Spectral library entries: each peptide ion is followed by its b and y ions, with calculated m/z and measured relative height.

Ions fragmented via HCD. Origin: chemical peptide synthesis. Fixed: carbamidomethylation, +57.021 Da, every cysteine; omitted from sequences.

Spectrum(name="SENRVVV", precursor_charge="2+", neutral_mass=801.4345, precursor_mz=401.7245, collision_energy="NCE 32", data=[
    (118.086, 29, "y1"),
    (217.082, 19, "b2"),
    (217.155, 11, "y2"),
    (244.117, 28, "b4(2+)"),
    (293.651, 6, "b5(2+)"),
    (472.324, 5, "y4"),
    (487.226, 100, "b4"),
    (586.294, 58, "b5"),
    (586.367, 73, "y5"),
    (685.363, 27, "b6"),
    (715.410, 12, "y6")
])

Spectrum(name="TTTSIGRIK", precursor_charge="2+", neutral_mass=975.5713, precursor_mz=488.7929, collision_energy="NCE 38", data=[
    (147.113, 16, "y1"),
    (203.103, 18, "b2"),
    (260.197, 3, "y2"),
    (293.705, 4, "y5(2+)"),
    (387.745, 4, "y7(2+)"),
    (416.298, 3, "y3"),
    (473.319, 37, "y4"),
    (586.404, 36, "y5"),
    (673.436, 100, "y6"),
    (774.483, 65, "y7"),
    (875.531, 9, "y8")
])

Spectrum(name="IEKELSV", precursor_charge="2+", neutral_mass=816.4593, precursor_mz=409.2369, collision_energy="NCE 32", data=[
    (118.086, 89, "y1"),
    (205.118, 86, "y2"),
    (243.134, 46, "b2"),
    (318.202, 5, "y3"),
    (350.697, 2, "b6(2+)"),
    (371.229, 46, "b3"),
    (447.245, 6, "y4"),
    (500.271, 72, "b4"),
    (575.340, 100, "y5"),
    (613.356, 20, "b5"),
    (700.388, 19, "b6"),
    (704.383, 68, "y6")
])

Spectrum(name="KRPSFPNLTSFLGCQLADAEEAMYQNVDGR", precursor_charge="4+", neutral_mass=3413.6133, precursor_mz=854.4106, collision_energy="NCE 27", data=[
    (175.119, 5, "y1"),
    (232.140, 38, "y2"),
    (285.203, 2, "b2"),
    (344.672, 4, "y6(2+)"),
    (347.167, 32, "y3"),
    (414.230, 1, "b7(2+)"),
    (426.204, 20, "y7(2+)"),
    (446.236, 19, "y4"),
    (470.772, 8, "b8(2+)"),
    (491.724, 8, "y8(2+)"),
    (521.296, 7, "b9(2+)"),
    (527.243, 3, "y9(2+)"),
    (560.279, 68, "y5"),
    (564.812, 2, "b10(2+)"),
    (578.631, 2, "b15(3+)"),
    (591.764, 1, "y10(2+)"),
    (616.326, 1, "b16(3+)"),
    (616.357, 2, "b5"),
    (638.346, 7, "b11(2+)"),
    (640.005, 3, "b17(3+)"),
    (678.347, 6, "b18(3+)"),
    (688.337, 75, "y6"),
    (694.888, 20, "b12(2+)"),
    (702.026, 5, "b19(3+)"),
    (723.399, 8, "b13(2+)"),
    (745.041, 6, "b20(3+)"),
    (788.055, 11, "b21(3+)"),
    (803.414, 6, "b14(2+)"),
    (811.734, 2, "b22(3+)"),
    (827.452, 2, "b7"),
    (851.401, 100, "y7"),
    (855.414, 24, "b23(3+)"),
    (867.443, 23, "b15(2+)"),
    (923.985, 16, "b16(2+)"),
    (940.536, 3, "b8"),
    (952.455, 3, "b25(3+)"),
    (959.504, 23, "b17(2+)"),
    (982.441, 45, "y8"),
    (1017.017, 28, "b18(2+)"),
    (1041.584, 1, "b9"),
    (1052.536, 25, "b19(2+)"),
    (1053.478, 19, "y9"),
    (1117.057, 33, "b20(2+)"),
    (1181.578, 37, "b21(2+)"),
    (1217.097, 63, "b22(2+)"),
    (1282.617, 39, "b23(2+)"),
    (1311.563, 6, "y11"),
    (1364.149, 5, "b24(2+)"),
    (1382.600, 2, "y12"),
    (1388.769, 2, "b12"),
    (1428.178, 2, "b25(2+)"),
    (1445.790, 1, "b13"),
    (1497.627, 4, "y13"),
    (1568.665, 2, "y14")
])

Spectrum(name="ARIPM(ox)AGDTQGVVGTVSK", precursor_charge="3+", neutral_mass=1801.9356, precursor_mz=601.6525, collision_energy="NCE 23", data=[
    (234.145, 5, "y2"),
    (293.163, 5, "b5(2+)"),
    (341.230, 16, "b3"),
    (357.192, 5, "b7(2+)"),
    (414.705, 11, "b8(2+)"),
    (437.753, 11, "y9(2+)"),
    (465.229, 47, "b9(2+)"),
    (488.277, 11, "y10(2+)"),
    (491.282, 37, "y5"),
    (529.258, 32, "b10(2+)"),
    (557.769, 47, "b11(2+)"),
    (585.318, 16, "b5"),
    (590.351, 68, "y6"),
    (607.303, 47, "b12(2+)"),
    (656.355, 11, "b6"),
    (656.838, 11, "b13(2+)"),
    (689.419, 16, "y7"),
    (713.376, 11, "b7"),
    (731.864, 11, "y15(2+)"),
    (746.441, 100, "y8"),
    (828.403, 21, "b8"),
    (874.499, 21, "y9"),
    (929.451, 16, "b9"),
    (1114.531, 11, "b11")
])

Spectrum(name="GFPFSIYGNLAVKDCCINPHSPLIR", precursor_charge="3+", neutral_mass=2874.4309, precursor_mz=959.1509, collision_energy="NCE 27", data=[
    (175.119, 29, "y1"),
    (585.372, 14, "y5"),
    (805.401, 29, "y13(2+)"),
    (819.484, 57, "y7"),
    (890.453, 29, "y15(2+)"),
    (933.526, 29, "y8"),
    (1032.527, 71, "y18(2+)"),
    (1114.059, 100, "y19(2+)"),
    (1170.601, 43, "y20(2+)"),
    (1214.117, 57, "y21(2+)"),
    (1287.651, 29, "y22(2+)"),
    (1336.178, 29, "y23(2+)")
])

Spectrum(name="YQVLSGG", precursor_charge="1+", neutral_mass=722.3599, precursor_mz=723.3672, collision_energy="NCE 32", data=[
    (220.093, 9, "y3"),
    (292.129, 100, "b2"),
    (333.177, 3, "y4"),
    (391.198, 39, "b3"),
    (432.245, 2, "y5"),
    (504.282, 3, "b4")
])

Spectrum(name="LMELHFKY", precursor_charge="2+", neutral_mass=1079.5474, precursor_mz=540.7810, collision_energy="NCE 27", data=[
    (182.081, 36, "y1"),
    (245.132, 42, "b2"),
    (310.176, 17, "y2"),
    (374.174, 24, "b3"),
    (418.719, 11, "y6(2+)"),
    (450.244, 15, "b7(2+)"),
    (457.245, 20, "y3"),
    (484.239, 35, "y7(2+)"),
    (487.258, 3, "b4"),
    (594.303, 31, "y4"),
    (624.317, 14, "b5"),
    (707.388, 26, "y5"),
    (771.386, 12, "b6"),
    (836.430, 100, "y6"),
    (899.481, 13, "b7"),
    (967.471, 52, "y7")
])

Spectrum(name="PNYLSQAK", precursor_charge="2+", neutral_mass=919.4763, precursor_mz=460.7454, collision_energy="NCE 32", data=[
    (147.113, 21, "y1"),
    (212.103, 92, "b2"),
    (218.150, 30, "y2"),
    (346.208, 15, "y3"),
    (355.198, 2, "y6(2+)"),
    (375.166, 26, "b3"),
    (433.241, 100, "y4"),
    (488.250, 6, "b4"),
    (546.325, 51, "y5"),
    (575.282, 2, "b5"),
    (703.341, 2, "b6"),
    (709.388, 78, "y6"),
    (823.431, 85, "y7")
])

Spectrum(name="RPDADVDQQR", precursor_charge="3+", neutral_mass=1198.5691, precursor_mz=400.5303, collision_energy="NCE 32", data=[
    (175.119, 12, "y1"),
    (254.161, 8, "b2"),
    (278.130, 1, "b5(2+)"),
    (303.178, 11, "y2"),
    (369.188, 24, "b3"),
    (431.236, 33, "y3"),
    (440.225, 17, "b4"),
    (546.263, 45, "y4"),
    (555.252, 100, "b5"),
    (645.331, 6, "y5"),
    (654.321, 8, "b6"),
    (760.358, 1, "y6"),
    (769.348, 4, "b7")
])

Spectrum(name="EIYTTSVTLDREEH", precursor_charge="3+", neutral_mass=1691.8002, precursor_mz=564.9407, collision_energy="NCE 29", data=[
    (156.077, 48, "y1"),
    (243.134, 19, "b2"),
    (285.119, 8, "y2"),
    (399.691, 2, "y6(2+)"),
    (406.197, 2, "b3"),
    (414.162, 1, "y3"),
    (450.215, 16, "y7(2+)"),
    (499.749, 19, "y8(2+)"),
    (543.265, 56, "y9(2+)"),
    (570.263, 11, "y4"),
    (593.789, 100, "y10(2+)"),
    (644.312, 89, "y11(2+)"),
    (685.290, 14, "y5"),
    (725.844, 68, "y12(2+)"),
    (782.386, 2, "y13(2+)"),
    (798.374, 15, "y6"),
    (899.422, 42, "y7"),
    (998.490, 9, "y8"),
    (1085.522, 12, "y9"),
    (1186.570, 7, "y10"),
    (1287.618, 1, "y11")
])

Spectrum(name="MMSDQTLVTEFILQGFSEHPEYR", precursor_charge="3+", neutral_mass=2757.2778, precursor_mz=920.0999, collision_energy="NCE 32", data=[
    (175.119, 20, "y1"),
    (263.088, 43, "b2"),
    (338.182, 26, "y2"),
    (350.120, 9, "b3"),
    (465.147, 11, "b4"),
    (561.254, 11, "y9(2+)"),
    (564.278, 94, "y4"),
    (681.826, 14, "y11(2+)"),
    (701.337, 46, "y5"),
    (738.367, 9, "y12(2+)"),
    (807.338, 9, "b7"),
    (811.902, 9, "y13(2+)"),
    (830.379, 9, "y6"),
    (876.423, 6, "y14(2+)"),
    (917.411, 34, "y7"),
    (926.947, 20, "y15(2+)"),
    (976.481, 26, "y16(2+)"),
    (1033.023, 17, "y17(2+)"),
    (1064.480, 17, "y8"),
    (1083.547, 14, "y18(2+)"),
    (1121.501, 100, "y9"),
    (1136.496, 6, "b10"),
    (1248.606, 17, "y21(2+)"),
    (1249.560, 60, "y10"),
    (1362.644, 63, "y11"),
    (1475.728, 17, "y12"),
    (1622.796, 17, "y13"),
    (1751.839, 14, "y14"),
    (1852.886, 11, "y15"),
    (1951.955, 6, "y16")
])

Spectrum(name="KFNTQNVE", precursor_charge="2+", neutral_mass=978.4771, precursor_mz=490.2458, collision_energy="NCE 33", data=[
    (148.060, 100, "y1"),
    (247.129, 28, "y2"),
    (276.171, 12, "b2"),
    (310.164, 5, "b5(2+)"),
    (367.185, 7, "b6(2+)"),
    (390.214, 20, "b3"),
    (416.719, 3, "b7(2+)"),
    (491.261, 16, "b4"),
    (619.320, 42, "b5"),
    (733.363, 88, "b6"),
    (832.431, 13, "b7")
])

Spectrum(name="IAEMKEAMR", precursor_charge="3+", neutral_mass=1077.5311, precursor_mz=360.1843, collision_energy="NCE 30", data=[
    (175.119, 35, "y1"),
    (185.128, 10, "b2"),
    (306.159, 10, "y2"),
    (314.171, 2, "b3"),
    (317.671, 13, "y5(2+)"),
    (377.197, 46, "y3"),
    (383.191, 31, "y6(2+)"),
    (447.712, 5, "y7(2+)"),
    (483.231, 30, "y8(2+)"),
    (506.239, 100, "y4"),
    (634.334, 70, "y5"),
    (765.375, 50, "y6"),
    (894.417, 3, "y7")
])